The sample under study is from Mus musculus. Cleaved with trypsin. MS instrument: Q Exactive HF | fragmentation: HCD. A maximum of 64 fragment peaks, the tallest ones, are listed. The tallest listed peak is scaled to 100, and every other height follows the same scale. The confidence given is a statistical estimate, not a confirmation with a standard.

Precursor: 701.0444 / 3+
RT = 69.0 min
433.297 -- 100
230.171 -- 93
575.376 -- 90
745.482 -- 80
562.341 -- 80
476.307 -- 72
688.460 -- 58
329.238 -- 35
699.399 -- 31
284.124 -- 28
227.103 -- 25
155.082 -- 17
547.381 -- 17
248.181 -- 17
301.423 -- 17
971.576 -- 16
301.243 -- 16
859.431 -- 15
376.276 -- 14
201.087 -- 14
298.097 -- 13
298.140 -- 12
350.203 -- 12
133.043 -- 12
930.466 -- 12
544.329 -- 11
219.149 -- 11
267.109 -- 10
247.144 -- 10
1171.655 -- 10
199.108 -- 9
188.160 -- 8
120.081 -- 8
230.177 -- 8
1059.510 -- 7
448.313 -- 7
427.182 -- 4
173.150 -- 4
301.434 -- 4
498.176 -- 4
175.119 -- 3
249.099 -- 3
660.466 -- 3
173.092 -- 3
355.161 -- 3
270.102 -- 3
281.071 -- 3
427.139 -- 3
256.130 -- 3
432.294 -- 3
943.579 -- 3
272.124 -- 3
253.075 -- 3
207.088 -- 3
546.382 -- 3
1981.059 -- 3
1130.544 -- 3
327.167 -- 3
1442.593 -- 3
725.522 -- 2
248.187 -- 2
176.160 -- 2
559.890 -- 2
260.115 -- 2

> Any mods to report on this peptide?
Yes, it has a TMT 6/10/11-plex tag on the N-terminus, carbamidomethylation on C11 and a TMT 6/10/11-plex tag on K15.

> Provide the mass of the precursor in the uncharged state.
First m/z − 1.00728, then × 3: 2100.111 Da.

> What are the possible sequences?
{"[+229.1629]-VFVLGPEAEAC[+57.0215]HEGK[+229.1629]": 0.99}

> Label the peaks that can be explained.
* 120.081 = immonium F
* 133.043 = immonium C(cam)
* 155.082 = int. GP
* 173.092 = int. EA-CO
* 199.108 = int. PE-CO
* 201.087 = int. EA
* 219.149 = int. FV-CO
* 227.103 = int. PE
* 230.171 = tag ion
* 247.144 = int. FV
* 249.099 = int. HE-H2O
* 267.109 = int. HE
* 270.102 = int. C[+57.0215]H-CO
* 272.124 = int. AEA
* 284.124 = int. GPE
* 298.097 = int. C[+57.0215]H
* 298.140 = int. PEA
* 301.243 = a1
* 329.238 = b1
* 350.203 = y4^2
* 355.161 = int. GPEA
* 376.276 = y1
* 427.139 = int. C[+57.0215]HE
* 427.182 = int. PEAE
* 433.297 = y2
* 448.313 = a2
* 476.307 = b2
* 498.176 = int. EAC[+57.0215]H
* 544.329 = y3-H2O
* 547.381 = a3
* 562.341 = y3
* 575.376 = b3
* 660.466 = a4
* 688.460 = b4
* 699.399 = y4
* 745.482 = b5
* 859.431 = y5
* 930.466 = y6
* 943.579 = a7
* 971.576 = b7
* 1059.510 = y7
* 1130.544 = y8
* 1171.655 = b9

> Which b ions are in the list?
b1, b2, b3, b4, b5, b7 and b9.

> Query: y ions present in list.
y1, y2, y3, y4, y5, y6, y7 and y8.